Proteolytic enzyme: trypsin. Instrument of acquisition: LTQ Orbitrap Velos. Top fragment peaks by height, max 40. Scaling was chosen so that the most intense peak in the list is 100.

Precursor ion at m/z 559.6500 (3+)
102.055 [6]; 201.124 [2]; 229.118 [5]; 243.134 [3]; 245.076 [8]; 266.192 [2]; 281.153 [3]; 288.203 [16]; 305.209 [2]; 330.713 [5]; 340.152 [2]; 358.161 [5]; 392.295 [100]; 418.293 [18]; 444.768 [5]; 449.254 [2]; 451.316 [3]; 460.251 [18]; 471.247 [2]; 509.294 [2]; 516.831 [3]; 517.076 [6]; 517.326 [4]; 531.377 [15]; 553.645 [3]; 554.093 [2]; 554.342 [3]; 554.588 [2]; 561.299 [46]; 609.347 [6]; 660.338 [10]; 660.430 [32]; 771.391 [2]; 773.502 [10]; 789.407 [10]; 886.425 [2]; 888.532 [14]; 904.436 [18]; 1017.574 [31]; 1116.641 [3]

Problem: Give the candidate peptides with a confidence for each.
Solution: (+304.21)-ILELDEVTGDIR
Certainty: confident

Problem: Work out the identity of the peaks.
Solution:
102.055,E immonium
201.124,int VT
229.118,int LD
243.134,int LE
245.076,int DE
281.153,y5^2
288.203,y2
305.209,intact tag
340.152,int ELD-18
358.161,int ELD
418.293,b1
460.251,y4
471.247,int LELD
531.377,b2
553.645,prec-18^3
561.299,y5
660.430,b3
771.391,y7-18
773.502,b4
789.407,y7
886.425,y8-18
888.532,b5
904.436,y8
1017.574,b6
1116.641,b7

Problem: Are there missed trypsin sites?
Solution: No missed sites.

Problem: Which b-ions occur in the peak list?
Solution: b1, b2, b3, b4, b5, b6 and b7.

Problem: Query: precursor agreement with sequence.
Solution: The calculated m/z equals 559.6506; accordingly, the error equals -1.0 ppm.